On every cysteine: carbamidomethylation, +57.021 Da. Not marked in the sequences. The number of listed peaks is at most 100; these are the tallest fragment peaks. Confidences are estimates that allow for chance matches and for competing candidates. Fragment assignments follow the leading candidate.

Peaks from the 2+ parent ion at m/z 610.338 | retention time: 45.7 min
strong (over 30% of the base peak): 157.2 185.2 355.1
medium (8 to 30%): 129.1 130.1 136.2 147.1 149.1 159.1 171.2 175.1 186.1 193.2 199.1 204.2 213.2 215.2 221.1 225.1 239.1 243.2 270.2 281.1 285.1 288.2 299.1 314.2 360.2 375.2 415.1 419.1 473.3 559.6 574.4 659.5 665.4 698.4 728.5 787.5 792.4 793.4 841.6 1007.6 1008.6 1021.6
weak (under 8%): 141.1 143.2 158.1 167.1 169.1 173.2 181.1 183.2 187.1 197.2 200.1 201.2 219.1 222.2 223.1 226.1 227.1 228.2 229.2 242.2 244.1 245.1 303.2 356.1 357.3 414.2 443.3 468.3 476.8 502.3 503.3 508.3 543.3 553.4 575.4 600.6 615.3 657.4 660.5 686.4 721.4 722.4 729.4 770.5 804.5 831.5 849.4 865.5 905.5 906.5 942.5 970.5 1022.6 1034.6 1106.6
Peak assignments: 147.1 = y1, 204.2 = y2, 502.3 = y6, 665.4 = y7, 865.5 = y9, 355.1 = b4, 129.1 = y1-H2O, 243.2 = y3-H2O, 314.2 = y4-H2O, 414.2 = y5-NH3, 169.1 = b2-H2O, 159.1 = a2, 136.2 = imm Y, 356.1 = b4 13C
Match: VSPATVYAVAGGK
Reliability: 0.99
Close rivals: none
Matched intensity: 22%
Cleavages seen: 5 of 12
Protein match: Transcriptional regulator (MSMEG_1745, A0QT79)
Taxon: Mycolicibacterium smegmatis
Measured neutral mass: 1218.661 Da
Residues the ladder does not order: V1-A4, T5-V6, A8-G11

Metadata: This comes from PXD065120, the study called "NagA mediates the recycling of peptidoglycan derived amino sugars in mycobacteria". Origin (species): Mycolicibacterium smegmatis. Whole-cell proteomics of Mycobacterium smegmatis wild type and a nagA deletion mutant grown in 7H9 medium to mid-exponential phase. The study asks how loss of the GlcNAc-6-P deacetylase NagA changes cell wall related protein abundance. Experimental condition: material: whole cells; medium: Middlebrook 7H9; time: mid-exponential phase (OD600 0.8); genotype: wild type. Proteins were digested with trypsin. Spectra from Orbitrap Fusion. The fragment scans are low resolution (about ±0.5 m/z).